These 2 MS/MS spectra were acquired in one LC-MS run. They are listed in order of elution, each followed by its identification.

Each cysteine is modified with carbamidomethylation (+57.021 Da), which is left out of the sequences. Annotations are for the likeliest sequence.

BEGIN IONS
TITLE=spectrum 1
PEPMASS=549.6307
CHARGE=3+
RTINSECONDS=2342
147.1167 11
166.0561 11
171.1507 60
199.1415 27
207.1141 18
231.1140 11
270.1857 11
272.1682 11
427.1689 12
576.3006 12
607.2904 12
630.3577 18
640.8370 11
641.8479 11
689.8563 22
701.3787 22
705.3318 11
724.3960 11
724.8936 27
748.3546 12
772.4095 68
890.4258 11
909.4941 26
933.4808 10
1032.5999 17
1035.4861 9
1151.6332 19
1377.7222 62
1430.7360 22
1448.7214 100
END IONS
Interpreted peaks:
y6+	630.3577
y9+ +HAA	909.4941
y11+ +EL	1151.6332
y11++	576.3006
y12++ +E	640.8370
y13+ +P	1377.7222
y14+ +A	1448.7214
y14++	724.8936
b2+ +VV	199.1415
b3+ +A	270.1857
b14++	701.3787
y14-H2O+	1430.7360
a2+	171.1507
Putative IDs:
1. VVAPEELHAAALEAAR (0.90)
Theoretical neutral mass: 1645.8788 Da; Error: -5.2 ppm; Cleavages seen: 7 of 15; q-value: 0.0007

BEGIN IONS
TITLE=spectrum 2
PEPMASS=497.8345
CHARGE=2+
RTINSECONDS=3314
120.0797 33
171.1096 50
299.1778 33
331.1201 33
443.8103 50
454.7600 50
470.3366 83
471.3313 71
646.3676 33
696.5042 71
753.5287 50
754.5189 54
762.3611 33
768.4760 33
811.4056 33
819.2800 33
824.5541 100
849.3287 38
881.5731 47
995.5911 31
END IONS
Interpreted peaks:
y4+	470.3366
y6+ +LI	696.5042
y7+ +G	753.5287
y8+ +A	824.5541
y9+ +G	881.5731
b2+ +LG	171.1096
Putative IDs:
1. LGAGLIPLIK (0.99)
Theoretical neutral mass: 993.6587 Da; Error: -4.2 ppm; Cleavages seen: 5 of 9; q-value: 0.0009

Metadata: Digestion was done with trypsin. Note that the instrument was Orbitrap Fusion.